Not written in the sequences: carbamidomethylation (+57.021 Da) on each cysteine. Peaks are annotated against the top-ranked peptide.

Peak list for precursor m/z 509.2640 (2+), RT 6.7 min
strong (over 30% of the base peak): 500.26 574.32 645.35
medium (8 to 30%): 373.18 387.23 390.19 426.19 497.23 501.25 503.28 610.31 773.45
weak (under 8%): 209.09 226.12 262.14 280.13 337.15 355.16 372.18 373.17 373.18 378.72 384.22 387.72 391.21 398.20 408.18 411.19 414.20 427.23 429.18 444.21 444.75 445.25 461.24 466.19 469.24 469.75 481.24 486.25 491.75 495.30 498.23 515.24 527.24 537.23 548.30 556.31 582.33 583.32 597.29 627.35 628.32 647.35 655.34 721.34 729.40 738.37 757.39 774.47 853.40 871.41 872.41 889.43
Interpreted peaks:
* 262.14 = y(2)
* 390.19 = y(3)
* 503.28 = y(4)
* 574.32 = y(5)
* 645.35 = y(6)
* 773.45 = y(7)
* 387.23 = y(7)++
* 444.75 = y(8)++
* 373.18 = b(3)
* 444.21 = b(4)
* 515.24 = b(5)
* 628.32 = b(6)
* 871.41 = b(8)
* 372.18 = y(3)-H2O
* 486.25 = y(4)-NH3
* 556.31 = y(5)-H2O
* 627.35 = y(6)-H2O
* 378.72 = y(7)-NH3++
* 355.16 = b(3)-H2O
* 426.19 = b(4)-H2O
* 497.23 = b(5)-H2O
* 498.23 = b(5)-NH3
* 610.31 = b(6)-H2O
* 738.37 = b(7)-H2O
* 853.40 = b(8)-H2O
* 500.26 = p-H2O++
* 445.25 = y(8)++ isotope
Rank 1: EDKAAIQDK (99%)
Chemical formula: C42H72N12O17 | Mass error: -0.4 ppm | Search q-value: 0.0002 | From protein: Tapemeasure protein (22, Q9B099) | Measured neutral mass: 1016.513 Da

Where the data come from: Organism: Mycobacterium phage Bxb1. Sample details: material: purified phage particles; extract: SDS lysate, S-trap tryptic digest. The proteins underwent trypsin digestion. Tandem mass spectra were obtained on timsTOF Pro 2.